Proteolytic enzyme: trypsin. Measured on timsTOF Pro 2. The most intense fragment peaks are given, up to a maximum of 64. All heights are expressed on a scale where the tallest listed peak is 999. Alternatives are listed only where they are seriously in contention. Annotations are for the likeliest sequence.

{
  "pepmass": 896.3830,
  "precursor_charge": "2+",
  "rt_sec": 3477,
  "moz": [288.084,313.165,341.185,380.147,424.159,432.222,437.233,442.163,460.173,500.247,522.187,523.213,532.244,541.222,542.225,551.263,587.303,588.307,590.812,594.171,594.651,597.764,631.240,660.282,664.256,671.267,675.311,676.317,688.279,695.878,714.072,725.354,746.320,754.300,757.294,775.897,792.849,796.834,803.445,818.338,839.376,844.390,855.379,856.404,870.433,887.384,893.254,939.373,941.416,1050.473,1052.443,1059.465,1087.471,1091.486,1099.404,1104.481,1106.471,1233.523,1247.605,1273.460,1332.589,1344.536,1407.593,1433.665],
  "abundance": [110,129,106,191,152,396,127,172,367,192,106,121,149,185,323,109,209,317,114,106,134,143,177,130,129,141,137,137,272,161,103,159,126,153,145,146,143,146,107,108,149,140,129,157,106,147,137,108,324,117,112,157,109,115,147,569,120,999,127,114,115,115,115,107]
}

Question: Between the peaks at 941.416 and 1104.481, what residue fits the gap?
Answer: Here the gap is 163.065, a match for tyrosine (Y) with its residue mass of 163.063.

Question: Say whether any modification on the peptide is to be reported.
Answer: Yes, the peptide bears deamidation on N1 and carbamidomethylation on C10.

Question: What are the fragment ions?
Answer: y3 +LHY (432.222), y7 (941.416), y8 +Y (1104.481), y9 +E (1233.523), y10 +V (1332.589), b3 +N[Deamidated]GD (288.084), b5 +AT (460.173), b7 +VE (688.279), b5-H2O (442.163), b6-H2O (541.222), b14-H2O++ (796.834), a7 (660.282), parent-H2O++ (887.384), int(EYS) (380.147)

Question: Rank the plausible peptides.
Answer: N[Deamidated]GDATVEYSC[Carbamidomethyl]YVLHY (confidence 95%)

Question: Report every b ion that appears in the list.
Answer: b3, b5 and b7.

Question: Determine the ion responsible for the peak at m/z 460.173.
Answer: The signal at m/z 460.173 is annotated b5: the first 5 residues (NGDAT), charge 1+.

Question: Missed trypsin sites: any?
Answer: Count: 0.

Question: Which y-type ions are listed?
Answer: y3, y7, y8, y9 and y10.